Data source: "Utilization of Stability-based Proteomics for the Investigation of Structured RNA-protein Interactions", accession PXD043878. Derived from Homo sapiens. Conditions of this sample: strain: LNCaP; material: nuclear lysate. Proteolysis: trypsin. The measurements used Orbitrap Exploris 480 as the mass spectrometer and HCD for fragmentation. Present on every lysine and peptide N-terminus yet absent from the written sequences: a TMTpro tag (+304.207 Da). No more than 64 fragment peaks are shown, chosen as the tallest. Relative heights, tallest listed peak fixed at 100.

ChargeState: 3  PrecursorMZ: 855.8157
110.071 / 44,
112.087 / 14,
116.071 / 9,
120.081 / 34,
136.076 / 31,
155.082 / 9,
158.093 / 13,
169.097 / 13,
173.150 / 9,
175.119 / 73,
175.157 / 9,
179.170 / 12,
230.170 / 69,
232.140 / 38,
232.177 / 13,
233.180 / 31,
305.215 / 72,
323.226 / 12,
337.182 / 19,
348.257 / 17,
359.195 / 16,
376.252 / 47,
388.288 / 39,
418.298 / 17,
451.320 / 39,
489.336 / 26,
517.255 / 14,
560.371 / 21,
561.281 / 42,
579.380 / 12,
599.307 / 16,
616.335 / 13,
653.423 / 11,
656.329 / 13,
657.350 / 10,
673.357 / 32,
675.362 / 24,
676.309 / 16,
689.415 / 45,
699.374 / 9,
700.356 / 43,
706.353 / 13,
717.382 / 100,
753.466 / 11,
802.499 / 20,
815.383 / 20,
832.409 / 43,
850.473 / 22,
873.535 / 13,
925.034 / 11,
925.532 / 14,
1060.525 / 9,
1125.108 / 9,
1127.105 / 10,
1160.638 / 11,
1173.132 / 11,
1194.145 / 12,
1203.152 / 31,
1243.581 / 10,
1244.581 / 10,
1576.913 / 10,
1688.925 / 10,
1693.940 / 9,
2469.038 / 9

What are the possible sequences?
1) ALAEIAKAELDDTPMRGR, probability 99%

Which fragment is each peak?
[(175.119, "y1"), (232.140, "y2"), (616.335, "y5"), (717.382, "y6"), (359.195, "y6^2"), (832.409, "y7"), (1060.525, "y9"), (376.252, "b1"), (489.336, "b2"), (560.371, "b3"), (689.415, "b4"), (802.499, "b5"), (873.535, "b6"), (653.423, "b7^2"), (753.466, "b9^2"), (925.034, "b12^2"), (158.093, "y1-NH3"), (599.307, "y5-NH3"), (699.374, "y6-H2O"), (700.356, "y6-NH3"), (815.383, "y7-NH3"), (1243.581, "y11-NH3"), (348.257, "a1"), (112.087, "imm R-NH3"), (305.215, "intact tag"), (925.532, "b12^2 13C"), (1244.581, "y11-NH3 13C")]

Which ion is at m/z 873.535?
For m/z 873.535, the assignment is b6: the first 6 residues (ALAEIA), charge 1+.